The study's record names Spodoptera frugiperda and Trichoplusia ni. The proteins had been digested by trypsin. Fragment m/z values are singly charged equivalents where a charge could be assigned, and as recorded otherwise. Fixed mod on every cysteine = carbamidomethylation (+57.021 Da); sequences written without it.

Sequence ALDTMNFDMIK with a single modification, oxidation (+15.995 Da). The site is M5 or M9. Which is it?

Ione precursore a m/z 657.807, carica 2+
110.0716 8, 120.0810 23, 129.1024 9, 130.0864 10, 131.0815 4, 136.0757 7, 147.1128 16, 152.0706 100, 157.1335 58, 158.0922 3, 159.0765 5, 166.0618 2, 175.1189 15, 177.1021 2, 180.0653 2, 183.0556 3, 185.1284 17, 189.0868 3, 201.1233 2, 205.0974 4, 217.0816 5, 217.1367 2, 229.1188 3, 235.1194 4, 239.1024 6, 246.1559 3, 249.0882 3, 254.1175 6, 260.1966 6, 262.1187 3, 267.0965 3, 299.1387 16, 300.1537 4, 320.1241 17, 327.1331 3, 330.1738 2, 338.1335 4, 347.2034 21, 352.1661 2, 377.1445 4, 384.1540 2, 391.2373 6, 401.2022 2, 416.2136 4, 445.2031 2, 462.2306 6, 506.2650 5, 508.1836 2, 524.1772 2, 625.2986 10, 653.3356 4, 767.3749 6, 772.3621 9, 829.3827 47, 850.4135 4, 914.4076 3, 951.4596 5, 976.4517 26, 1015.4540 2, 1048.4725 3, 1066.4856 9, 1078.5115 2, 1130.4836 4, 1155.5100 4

Modification site M5, peptide ALDTM[+15.9949]NFDMIK. A fit to y3 at 391.2373, y4 at 506.2650 and y6 at 767.3749 is obtained with M5 and not with M9.

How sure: 99%
What each peak is: 157.1335 a2, 120.0810 immonium F, 185.1284 b2, 147.1128 y1, 130.0864 y1-NH3, 1066.4856 y9-CH4SO, 129.1024 y1-H2O, 767.3749 y6, 260.1966 y2, 391.2373 y3, 951.4596 y8-CH4SO, 506.2650 y4, 300.1537 b3, 850.4135 y7-CH4SO, 653.3356 y5, 1130.4836 y9, 377.1445 internal NFD, 914.4076 y7, 1015.4540 y8, 524.1772 internal M[+15.9949]NFD, 401.2022 b4, 508.1836 internal NFDM